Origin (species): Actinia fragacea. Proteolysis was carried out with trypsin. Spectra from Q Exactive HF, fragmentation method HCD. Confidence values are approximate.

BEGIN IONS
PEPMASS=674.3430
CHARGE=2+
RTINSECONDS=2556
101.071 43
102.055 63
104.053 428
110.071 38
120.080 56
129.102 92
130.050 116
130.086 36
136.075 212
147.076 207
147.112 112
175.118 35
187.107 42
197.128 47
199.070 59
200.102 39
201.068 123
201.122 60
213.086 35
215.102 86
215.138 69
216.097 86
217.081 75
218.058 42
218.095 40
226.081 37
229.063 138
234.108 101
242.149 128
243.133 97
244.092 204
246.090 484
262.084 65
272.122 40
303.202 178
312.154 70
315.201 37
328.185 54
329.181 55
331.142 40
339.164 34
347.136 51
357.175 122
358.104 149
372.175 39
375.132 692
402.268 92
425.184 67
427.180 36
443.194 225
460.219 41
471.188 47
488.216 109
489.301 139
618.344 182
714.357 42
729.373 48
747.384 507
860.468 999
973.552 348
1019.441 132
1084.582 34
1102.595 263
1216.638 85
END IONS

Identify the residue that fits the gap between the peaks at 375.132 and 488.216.
Gap 113.084: leucine or isoleucine (L/I), residue mass 113.084.

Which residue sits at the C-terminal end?
It is lysine (K).

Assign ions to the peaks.
147.11  y1
303.20  y3
402.27  y4
489.30  y5
618.34  y6
747.38  y7
860.47  y8
973.55  y9
1102.60  y10
1216.64  y11
246.09  b2
375.13  b3
488.22  b4
129.10  y1-H2O
130.09  y1-NH3
729.37  y7-H2O
1084.58  y10-H2O
229.06  b2-NH3
358.10  b3-NH3
471.19  b4-NH3
218.10  a2
347.14  a3
460.22  a4
187.11  int SV
199.07  int ES-H2O
215.14  int EI-CO
216.10  int NE-CO
217.08  int ES
226.08  int NE-H2O
243.13  int EI
244.09  int NE
339.16  int NEI-H2O
357.18  int NEI
372.18  int IEE
102.06  imm. E
104.05  imm. M

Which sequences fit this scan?
* MNEIIEESVGVK | 99%

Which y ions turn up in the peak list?
y1, y3, y4, y5, y6, y7, y8, y9, y10 and y11.

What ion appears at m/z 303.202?
The peak at m/z 303.202 comes from y3, that is, the last 3 residues (GVK), charge 1+.